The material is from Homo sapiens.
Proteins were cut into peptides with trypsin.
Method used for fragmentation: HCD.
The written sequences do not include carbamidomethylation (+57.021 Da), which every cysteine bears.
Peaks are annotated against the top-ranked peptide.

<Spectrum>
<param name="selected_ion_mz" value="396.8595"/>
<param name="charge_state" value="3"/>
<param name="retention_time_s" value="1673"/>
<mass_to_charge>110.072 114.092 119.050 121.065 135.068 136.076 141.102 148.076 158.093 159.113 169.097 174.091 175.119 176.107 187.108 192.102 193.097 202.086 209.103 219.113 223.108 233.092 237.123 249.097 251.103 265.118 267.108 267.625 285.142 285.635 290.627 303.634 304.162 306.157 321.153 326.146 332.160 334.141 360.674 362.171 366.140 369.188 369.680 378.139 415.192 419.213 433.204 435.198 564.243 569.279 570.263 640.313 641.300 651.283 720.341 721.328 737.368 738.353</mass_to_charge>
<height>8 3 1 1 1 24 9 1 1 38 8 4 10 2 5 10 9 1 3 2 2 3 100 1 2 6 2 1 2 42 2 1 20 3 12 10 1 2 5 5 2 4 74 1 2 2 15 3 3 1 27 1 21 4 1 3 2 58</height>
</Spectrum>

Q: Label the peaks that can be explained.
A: 175.119 -> y1, 304.162 -> y2, 433.204 -> y3, 570.263 -> y4, 285.635 -> y4^2+, 641.300 -> y5, 321.153 -> y5^2+, 738.353 -> y6, 369.680 -> y6^2+, 419.213 -> y7^2+, 265.118 -> b2, 158.093 -> y1-17, 415.192 -> y3-18, 720.341 -> y6-18, 721.328 -> y6-17, 360.674 -> y6-18^2+, 334.141 -> b3-18, 237.123 -> a2, 141.102 -> PA-28 internal, 159.113 -> SV-28 internal, 169.097 -> PA internal, 187.108 -> SV internal, 209.103 -> AH internal, 223.108 -> YS-28 internal, 233.092 -> YS-18 internal, 251.103 -> YS internal, 267.108 -> HQ[Deamidated] internal, 306.157 -> PAH internal, 435.198 -> PAHQ[Deamidated] internal, 564.243 -> PAHQ[Deamidated]E internal, 110.072 -> imm H, 136.076 -> imm Y

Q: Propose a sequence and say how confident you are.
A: {"TYSVPAHQ[Deamidated]ER": 0.99}

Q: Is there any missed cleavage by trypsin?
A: None present.

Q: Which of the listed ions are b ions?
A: b2.

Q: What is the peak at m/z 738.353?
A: m/z 738.353 is assigned as y6, that is, the last 6 residues (PAHQER), charge 1+.

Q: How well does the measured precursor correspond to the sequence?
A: The calculated m/z comes out at 396.8596, for an error of -0.4 ppm.